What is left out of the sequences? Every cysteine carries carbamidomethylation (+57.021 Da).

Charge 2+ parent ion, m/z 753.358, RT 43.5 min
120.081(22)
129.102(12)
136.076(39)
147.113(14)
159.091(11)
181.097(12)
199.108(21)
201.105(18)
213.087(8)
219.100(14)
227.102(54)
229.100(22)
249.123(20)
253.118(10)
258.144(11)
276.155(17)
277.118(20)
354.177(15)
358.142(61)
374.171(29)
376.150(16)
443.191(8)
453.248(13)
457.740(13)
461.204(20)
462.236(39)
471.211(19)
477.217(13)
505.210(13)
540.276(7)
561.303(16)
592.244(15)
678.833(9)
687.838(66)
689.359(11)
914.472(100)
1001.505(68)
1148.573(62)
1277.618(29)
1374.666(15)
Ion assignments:
y1 +K 147.113
y2 +E 276.155
y3 +W 462.236
y4 +V 561.303
y5 +Q 689.359
y7 +PQ 914.472
y7(2+) 457.740
y8 +S 1001.505
y9 +F 1148.573
y10 +E 1277.618
y11 +P 1374.666
y11(2+) 687.838
b2 +MP 229.100
b3 +E 358.142
b4 +F 505.210
b5 +S 592.244
y1-18 129.102
y2-18 258.144
y11-18(2+) 678.833
a2 201.105
a4 477.217
int. PE-28 199.108
int. PE 227.102
int. EF-28 249.123
int. EF 277.118
int. PQQ 354.177
int. PEF 374.171
int. PQQV 453.248
int. PEFS 461.204
imm. F 120.081
imm. W 159.091
Sequence: MPEFSPQQVWEK
Confidence in the match: confident, 99%
Other candidates: nothing close
Molecular formula: C69H100N16O20S | Calculated monoisotopic mass: 1504.7021 Da | Bonds covered: 10 of 11 | Protein: Malonate--CoA ligase ACSF3, mitochondrial (ACSF3, Q4G176) | Position in protein: 267-278 | Observed mass: 1504.701 Da

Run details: Taxon: Homo sapiens. Fragmented using HCD.